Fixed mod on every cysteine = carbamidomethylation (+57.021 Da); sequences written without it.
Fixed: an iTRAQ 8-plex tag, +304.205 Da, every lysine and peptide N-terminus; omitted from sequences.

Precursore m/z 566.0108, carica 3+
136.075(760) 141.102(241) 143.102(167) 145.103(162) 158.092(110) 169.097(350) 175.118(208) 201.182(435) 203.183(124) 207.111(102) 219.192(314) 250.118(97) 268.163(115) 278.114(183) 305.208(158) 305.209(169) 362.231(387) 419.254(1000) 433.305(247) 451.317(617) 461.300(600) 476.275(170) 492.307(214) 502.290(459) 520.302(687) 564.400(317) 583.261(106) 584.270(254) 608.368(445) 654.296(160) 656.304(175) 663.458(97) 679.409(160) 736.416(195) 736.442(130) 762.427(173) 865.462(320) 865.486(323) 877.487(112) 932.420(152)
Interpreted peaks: 268.163 (internal-PAV), 305.209 (cleaved tag), 362.231 (b1), 433.305 (a2), 451.317 (y1), 461.300 (b2), 564.400 (y2), 608.368 (b3), 663.458 (y3), 679.409 (b4), 736.442 (b5), 865.462 (b6)
ID: GVFAGEPAVIK (99%)
PTMs: only the fixed ones
Elemental formula: C65[13C]14H130N18[15N]2O20
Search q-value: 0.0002
Residues the ladder does not order: P7-A8

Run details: The biological source of the sample is Arachis hypogaea. Sample conditions: run type: fraction series; material: shell; extract: high-pH reversed-phase peptide fraction; itraq channels: mixed treatment conditions. The digesting enzyme was trypsin. Note that the instrument was TripleTOF 5600.